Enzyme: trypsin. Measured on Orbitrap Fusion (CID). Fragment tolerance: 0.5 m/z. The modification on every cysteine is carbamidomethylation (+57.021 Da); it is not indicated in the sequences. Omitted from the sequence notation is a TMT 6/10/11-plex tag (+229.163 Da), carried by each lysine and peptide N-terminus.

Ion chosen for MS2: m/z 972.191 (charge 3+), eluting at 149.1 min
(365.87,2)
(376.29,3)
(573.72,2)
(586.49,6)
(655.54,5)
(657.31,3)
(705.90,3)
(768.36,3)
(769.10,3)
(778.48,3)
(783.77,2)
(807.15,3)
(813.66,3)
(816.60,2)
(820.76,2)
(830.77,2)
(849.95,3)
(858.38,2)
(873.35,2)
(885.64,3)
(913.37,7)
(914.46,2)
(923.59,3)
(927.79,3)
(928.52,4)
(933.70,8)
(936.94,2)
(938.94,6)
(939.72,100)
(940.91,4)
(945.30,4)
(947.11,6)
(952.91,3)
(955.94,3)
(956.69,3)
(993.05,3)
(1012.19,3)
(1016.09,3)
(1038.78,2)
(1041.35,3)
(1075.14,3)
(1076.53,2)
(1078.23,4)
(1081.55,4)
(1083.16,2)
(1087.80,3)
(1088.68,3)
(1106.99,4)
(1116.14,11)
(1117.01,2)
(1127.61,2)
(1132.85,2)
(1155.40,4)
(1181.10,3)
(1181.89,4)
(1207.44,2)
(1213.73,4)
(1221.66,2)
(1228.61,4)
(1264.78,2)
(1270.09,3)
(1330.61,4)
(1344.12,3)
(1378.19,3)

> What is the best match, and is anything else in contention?
NLSQIENVHGYVLQSHIS(ph)PLK
Probability: 0.95

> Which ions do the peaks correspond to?
- y1, 376.29
- y3, 586.49
- precursor-H3PO4^3+, 939.72
- b15^2+, 956.69
- b17^2+, 1081.55
- b18-H3PO4^2+, 1116.14
- b8, 1127.61
- b19^2+, 1213.73
- b9, 1264.78

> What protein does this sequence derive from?
Disks large homolog 2 (Dlg2, Q91XM9), residues 48 to 68.

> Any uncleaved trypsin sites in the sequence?
None present.

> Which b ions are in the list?
b8, b9, b15, b17 and b19.